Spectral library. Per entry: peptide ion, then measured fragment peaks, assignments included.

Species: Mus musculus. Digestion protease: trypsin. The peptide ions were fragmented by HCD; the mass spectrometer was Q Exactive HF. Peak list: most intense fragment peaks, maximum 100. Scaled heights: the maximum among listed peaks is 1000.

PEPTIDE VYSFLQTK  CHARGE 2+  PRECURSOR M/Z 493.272
	101.071 (151) Q immonium
	102.055 (67)
	104.053 (42)
	110.072 (98)
	120.081 (200) F immonium
	123.570 (17)
	123.579 (13)
	127.087 (78)
	129.055 (13)
	129.066 (26)
	129.102 (366) y1-H2O
	130.086 (186) y1-NH3
	131.081 (16)
	136.076 (689) Y immonium
	136.088 (14)
	141.066 (16)
	141.102 (15)
	142.086 (98)
	142.122 (44)
	147.099 (16)
	147.113 (631) y1
	152.107 (30)
	159.076 (54)
	159.091 (28)
	169.061 (42)
	169.097 (55)
	169.133 (33)
	170.080 (15)
	173.092 (13)
	173.129 (15)
	176.103 (16)
	186.087 (96)
	187.108 (1000)
	187.143 (111)
	197.128 (33)
	201.123 (34)
	207.113 (292)
	213.665 (30)
	213.690 (18)
	215.103 (253)
	215.138 (111)
	218.150 (39)
	230.149 (13) y2-H2O
	235.107 (923)
	235.144 (334) a2
	237.123 (15)
	237.163 (16)
	242.150 (46)
	242.186 (80)
	244.165 (47)
	248.160 (48) y2
	253.097 (15)
	254.150 (17)
	260.197 (821)
	263.138 (65) b2
	265.117 (13)
	287.135 (47)
	303.170 (34)
	315.130 (34)
	345.223 (37)
	348.191 (139) int. SFL
	358.210 (53) y3-H2O
	359.191 (60) y3-NH3
	374.252 (41)
	375.873 (13)
	376.219 (46) y3
	380.157 (18)
	416.176 (27)
	423.260 (143)
	458.231 (15)
	473.320 (274)
	476.241 (13)
	487.756 (44)
	488.244 (104)
	489.308 (71) y4
	496.758 (27)
	507.755 (14)
	525.273 (127)
	541.299 (71)
	559.287 (14)
	560.781 (39)
	567.279 (16)
	571.327 (29)
	575.795 (149)
	588.346 (124)
	616.364 (15)
	623.329 (13)
	625.299 (33)
	632.342 (53)
	636.374 (72) y5
	705.401 (17) y6-H2O
	723.405 (295) y6
	735.415 (183)
	846.444 (39)
	864.457 (231)
	868.446 (14) y7-H2O
	869.468 (13)
	886.469 (89) y7
	975.491 (12)
	992.515 (40)
Certainty: very strong, 99%

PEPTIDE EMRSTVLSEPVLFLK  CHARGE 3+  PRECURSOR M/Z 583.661
	101.071 (91)
	102.055 (385) a1
	104.053 (118) M immonium
	110.072 (177)
	120.081 (531) F immonium
	129.066 (31)
	129.103 (288) y1-H2O
	130.050 (50)
	130.086 (198) y1-NH3
	136.076 (255)
	141.103 (36)
	147.076 (45)
	147.113 (436) y1
	155.081 (40)
	159.092 (84)
	169.134 (235) int. PV-CO
	171.114 (33)
	173.128 (139) int. TV-CO
	183.113 (98) int. TV-H2O
	183.149 (82)
	185.165 (46)
	187.107 (46)
	187.144 (41)
	189.087 (98) int. ST
	197.129 (172) int. PV
	199.071 (106) int. SE-H2O
	201.124 (170) int. TV
	207.112 (115)
	211.144 (80)
	215.103 (43)
	215.139 (45)
	217.082 (141) int. SE
	221.128 (35)
	233.165 (51) int. LF-CO
	235.107 (73)
	243.135 (40)
	244.166 (105)
	260.198 (149) y2
	261.159 (94) int. LF
	294.180 (30)
	301.914 (37)
	310.212 (209) y5(2+)
	314.135 (33) int. SEP
	329.671 (77)
	338.677 (103)
	339.174 (35)
	358.739 (473) y6(2+)
	395.217 (37)
	407.266 (247) y3
	429.289 (51)
	457.284 (193) int. PVLF
	499.329 (34)
	508.279 (30)
	520.352 (330) y4
	542.371 (44)
	545.292 (80)
	561.247 (33)
	570.367 (101) int. PVLFL
	572.316 (30)
	575.308 (38)
	587.262 (117) b5-H2O
	605.271 (235) b5
	619.419 (140) y5
	632.321 (37)
	655.347 (45)
	658.333 (48)
	660.319 (118)
	673.346 (33)
	676.350 (303) a6
	677.362 (42)
	686.323 (190) b6-H2O
	688.373 (30)
	697.039 (47)
	697.369 (105)
	704.341 (851) b6
	716.474 (1000) y6
	719.368 (42)
	719.879 (90)
	768.908 (39)
	769.394 (42)
	773.367 (46)
	789.429 (119) a7
	791.376 (31)
	794.869 (50)
	799.412 (38) b7-H2O
	817.426 (361) b7
	827.509 (47) y7-H2O
	844.397 (35)
	845.513 (106) y7
	867.406 (31)
	868.436 (37)
	886.446 (263) b8-H2O
	902.402 (33)
	904.461 (196) b8
	932.546 (385) y8
	934.528 (35)
	987.486 (32)
	1005.502 (113) a9
	1033.500 (254) b9
	1045.622 (45) y9
Certainty: very strong, 99%

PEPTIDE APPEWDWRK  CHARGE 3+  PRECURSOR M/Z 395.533
	101.071 (53)
	102.055 (102) E immonium
	104.053 (1000)
	110.072 (850)
	115.087 (40)
	120.081 (654)
	129.066 (34)
	129.102 (508) y1-H2O
	130.065 (101)
	130.087 (450) y1-NH3
	136.076 (124)
	141.102 (375) a2
	143.118 (176)
	146.061 (35)
	147.059 (37)
	147.113 (407) y1
	148.076 (32)
	149.075 (204)
	155.094 (30)
	159.078 (31)
	159.092 (136) W immonium
	166.061 (31)
	169.097 (135) b2
	169.134 (53)
	173.129 (47)
	187.107 (30)
	195.076 (30)
	195.113 (32)
	197.128 (53)
	199.108 (310)
	199.181 (32)
	200.139 (32)
	201.123 (101)
	214.990 (61)
	221.104 (222)
	221.127 (35)
	227.102 (230)
	231.614 (85)
	233.165 (32)
	235.109 (114)
	243.078 (35)
	243.133 (35)
	245.151 (127) y3(2+)
	249.098 (170)
	260.106 (80)
	260.198 (49)
	270.190 (32)
	282.140 (30)
	294.182 (40)
	305.647 (180)
	318.501 (40)
	320.697 (37)
	348.194 (37)
	359.177 (104)
	361.196 (101)
	362.196 (137)
	367.242 (35)
	367.747 (37)
	371.854 (53) y8(3+)
	372.902 (86)
	375.225 (37)
	377.700 (34)
	380.723 (33)
	381.233 (28)
	381.746 (38)
	386.165 (88)
	387.198 (29)
	417.246 (110)
	437.942 (28)
	449.274 (37)
	451.223 (30) y6-H2O(2+)
	453.243 (49)
	462.220 (29)
	464.251 (39)
	464.723 (40)
	469.260 (43)
	477.611 (54)
	478.782 (44)
	480.630 (43)
	482.231 (38)
	483.619 (87)
	489.294 (351) y3
	500.253 (28)
	508.751 (393) y7(2+)
	510.274 (30)
	530.330 (676)
	541.234 (247)
	542.800 (41)
	557.276 (37) y8(2+)
	604.323 (90) y4
	616.370 (94)
	625.254 (28)
	641.362 (320)
	647.382 (33)
	656.389 (33)
	658.388 (573)
	662.314 (36)
	688.360 (38)
	790.405 (251) y5
	919.445 (190) y6
Certainty: very strong, 99%

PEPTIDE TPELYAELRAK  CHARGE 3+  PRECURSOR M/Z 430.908
	102.055 (234) E immonium
	104.053 (47)
	110.072 (42)
	120.081 (207)
	127.087 (20)
	129.102 (189) y1-H2O
	130.066 (16)
	130.087 (127) y1-NH3
	136.076 (639) Y immonium
	147.113 (160) y1
	153.103 (65)
	155.082 (20)
	167.056 (20)
	171.113 (287) a2
	173.092 (21) int. AE-CO
	173.129 (65)
	181.098 (39) b2-H2O
	185.092 (18)
	187.145 (16)
	197.129 (101)
	199.108 (492) b2
	200.140 (16) y2-H2O
	201.087 (36) int. AE
	201.124 (19) y2-NH3
	207.114 (66) int. YA-CO
	214.056 (22)
	215.139 (278) int. EL-CO
	218.150 (60) y2
	225.123 (36) int. EL-H2O
	227.103 (546) int. PE
	235.108 (68) int. YA
	243.134 (105) int. EL
	244.171 (335) y4(2+)
	249.160 (164)
	253.165 (20)
	270.191 (42) int. LR
	277.152 (83)
	299.689 (71) y5-H2O(2+)
	308.694 (52) y5(2+)
	310.140 (54) b3-H2O
	328.150 (130) b3
	340.187 (251) int. PEL
	340.230 (16)
	343.014 (16)
	344.212 (114) y6(2+)
	344.978 (18)
	357.225 (44) y3-NH3
	359.029 (18)
	359.240 (75)
	360.193 (23)
	361.027 (168)
	374.251 (140) y3
	388.189 (57)
	391.222 (73)
	397.224 (1000) y10(3+)
	410.228 (19)
	413.244 (19)
	417.235 (16)
	423.223 (20) b4-H2O
	425.743 (273) y7(2+)
	441.236 (72) b4
	465.271 (62)
	469.325 (38) y4-H2O
	470.315 (41)
	475.254 (47)
	482.286 (273) y8(2+)
	487.259 (25)
	487.336 (452) y4
	488.348 (76)
	500.791 (49)
	503.250 (91) int. PELY
	522.288 (56)
	531.288 (82)
	532.302 (44)
	537.801 (217) y9-H2O(2+)
	546.297 (20)
	546.806 (248) y9(2+)
	559.321 (61)
	567.363 (53)
	569.327 (23)
	574.303 (63)
	577.328 (18)
	581.344 (18)
	586.297 (21)
	595.334 (250) y10(2+)
	598.371 (84) y5-H2O
	599.357 (56) y5-NH3
	604.299 (22) b5
	616.379 (432) y5
	669.403 (56) y6-H2O
	670.397 (44)
	687.416 (640) y6
	703.330 (38) int. PELYAE
	722.387 (48)
	746.436 (35)
	833.457 (16) y7-NH3
	835.470 (41)
	850.479 (497) y7
	963.563 (243) y8
	1092.598 (80) y9
Certainty: very strong, 99%